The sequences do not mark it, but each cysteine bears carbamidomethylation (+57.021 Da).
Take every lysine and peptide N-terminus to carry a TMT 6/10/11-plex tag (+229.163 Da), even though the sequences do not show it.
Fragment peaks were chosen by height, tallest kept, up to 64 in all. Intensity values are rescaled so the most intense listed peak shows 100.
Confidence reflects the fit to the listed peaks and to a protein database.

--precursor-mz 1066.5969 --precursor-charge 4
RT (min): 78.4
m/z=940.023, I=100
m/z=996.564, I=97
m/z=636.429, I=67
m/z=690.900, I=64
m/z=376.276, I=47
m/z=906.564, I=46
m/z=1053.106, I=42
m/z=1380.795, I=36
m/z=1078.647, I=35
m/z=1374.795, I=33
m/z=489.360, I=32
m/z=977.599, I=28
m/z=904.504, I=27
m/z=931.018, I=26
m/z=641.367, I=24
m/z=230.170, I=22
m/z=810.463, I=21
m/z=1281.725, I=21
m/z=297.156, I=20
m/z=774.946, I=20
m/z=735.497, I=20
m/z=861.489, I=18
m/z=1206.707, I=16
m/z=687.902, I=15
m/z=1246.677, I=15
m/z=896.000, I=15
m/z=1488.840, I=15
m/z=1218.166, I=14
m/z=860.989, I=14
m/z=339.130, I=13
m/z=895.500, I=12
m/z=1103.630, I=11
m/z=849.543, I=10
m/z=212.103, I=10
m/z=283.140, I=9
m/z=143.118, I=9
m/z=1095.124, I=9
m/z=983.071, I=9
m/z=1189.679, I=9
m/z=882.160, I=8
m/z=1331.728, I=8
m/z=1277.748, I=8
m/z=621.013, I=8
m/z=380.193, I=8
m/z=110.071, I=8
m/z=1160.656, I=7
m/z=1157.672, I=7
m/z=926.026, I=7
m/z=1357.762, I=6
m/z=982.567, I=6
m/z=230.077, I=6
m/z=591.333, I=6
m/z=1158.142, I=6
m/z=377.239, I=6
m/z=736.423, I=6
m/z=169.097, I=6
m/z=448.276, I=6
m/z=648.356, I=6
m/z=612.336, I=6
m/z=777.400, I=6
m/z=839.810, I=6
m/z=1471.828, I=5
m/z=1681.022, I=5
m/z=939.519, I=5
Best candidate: FAAEEFKVPAATSAIITNDGIGINPAQTAGNVFLK, very strong, 99%
Formula: C186[13C]12H315N44[15N]3O56; Error: +0.6 ppm; Share of listed intensity explained: 89%; Bonds covered: 30 of 34; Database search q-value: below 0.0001; Precursor neutral mass: 4262.358 Da
Matched peaks: y1 = 376.276 | y2 = 489.360 | y3 = 636.429 | y4 = 735.497 | y5 = 849.543 | y6 = 906.564 | y7 = 977.599 | y8 = 1078.647 | y9 = 1206.707 | y10 = 1277.748 | y11 = 1374.795 | y11 2+ = 687.902 | y12 = 1488.840 | b1 = 377.239 | b2 = 448.276 | b4 = 648.356 | b5 = 777.400 | b7 = 1281.725 | b7 2+ = 641.367 | b8 = 1380.795 | b8 2+ = 690.900 | b10 2+ = 774.946 | b11 2+ = 810.463 | b12 2+ = 860.989 | b13 2+ = 904.504 | b14 2+ = 940.023 | b15 2+ = 996.564 | b16 2+ = 1053.106 | b17 2+ = 1103.630 | b18 2+ = 1160.656 | b19 2+ = 1218.166 | b20 2+ = 1246.677 | b22 2+ = 1331.728 | y9-NH3 = 1189.679 | y11-NH3 = 1357.762 | b13-H2O 2+ = 895.500 | b14-H2O 2+ = 931.018 | b17-NH3 2+ = 1095.124 | int. PA = 169.097 | int. NP = 212.103 | int. ND = 230.077 | int. NPA = 283.140 | int. PAQ = 297.156 | tag ion = 230.170 | b12 2+ isotope = 861.489 | b13-H2O 2+ isotope = 896.000

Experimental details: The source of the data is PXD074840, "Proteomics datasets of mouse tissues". The sample was sourced from Mus musculus. Sample details: strain: C57BL/6N; sex: male and female mixed in TMT set. Proteolysis was carried out with trypsin. Instrument and fragmentation method: Orbitrap Exploris 240, HCD.